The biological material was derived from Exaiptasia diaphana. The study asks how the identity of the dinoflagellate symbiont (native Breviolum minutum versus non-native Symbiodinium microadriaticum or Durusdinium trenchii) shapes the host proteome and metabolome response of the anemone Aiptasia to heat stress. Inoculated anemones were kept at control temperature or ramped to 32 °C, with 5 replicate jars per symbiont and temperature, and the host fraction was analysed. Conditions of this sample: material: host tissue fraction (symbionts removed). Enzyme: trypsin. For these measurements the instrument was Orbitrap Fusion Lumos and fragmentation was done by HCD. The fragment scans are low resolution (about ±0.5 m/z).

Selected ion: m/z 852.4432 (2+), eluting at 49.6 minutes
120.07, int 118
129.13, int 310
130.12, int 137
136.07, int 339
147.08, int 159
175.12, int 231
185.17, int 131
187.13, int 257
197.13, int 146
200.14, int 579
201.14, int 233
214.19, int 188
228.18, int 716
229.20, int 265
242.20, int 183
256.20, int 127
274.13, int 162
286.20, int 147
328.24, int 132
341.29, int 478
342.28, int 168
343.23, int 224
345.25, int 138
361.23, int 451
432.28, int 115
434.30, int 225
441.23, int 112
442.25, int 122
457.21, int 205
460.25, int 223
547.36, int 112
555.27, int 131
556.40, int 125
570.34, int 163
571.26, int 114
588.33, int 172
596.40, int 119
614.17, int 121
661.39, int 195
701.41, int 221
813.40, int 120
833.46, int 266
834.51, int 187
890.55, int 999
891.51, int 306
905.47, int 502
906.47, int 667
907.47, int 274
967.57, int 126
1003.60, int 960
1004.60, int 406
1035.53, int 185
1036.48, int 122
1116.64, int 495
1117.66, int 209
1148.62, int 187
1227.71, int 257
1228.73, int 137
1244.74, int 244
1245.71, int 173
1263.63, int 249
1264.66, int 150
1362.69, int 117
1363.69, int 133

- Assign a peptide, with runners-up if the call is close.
  SSGEVQIIGGDNLSSLK - 99%

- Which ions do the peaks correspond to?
  129.13: y1-H2O
147.08: a2 or y1
175.12: b2
214.19: b3-H2O
242.20: y2-H2O
343.23: b4-H2O
361.23: b4
432.28: a5
434.30: y4
442.25: b5-H2O
460.25: b5
547.36: y5
570.34: b6-H2O
588.33: b6
661.39: y6
701.41: b7
833.46: y8
890.55: y9
891.51: y9 13C
1003.60: y10
1004.60: y10 13C
1116.64: y11
1117.66: y11 13C
1227.71: y12-NH3
1228.73: y12-NH3 13C
1244.74: y12
1245.71: y12 13C

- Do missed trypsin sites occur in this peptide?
  No missed sites.

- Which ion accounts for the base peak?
  At m/z 890.55 the ion is y9, which denotes the last 9 residues (GGDNLSSLK), charge 1+.

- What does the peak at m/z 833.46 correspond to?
  For m/z 833.46, the assignment is y8: the last 8 residues (GDNLSSLK), charge 1+.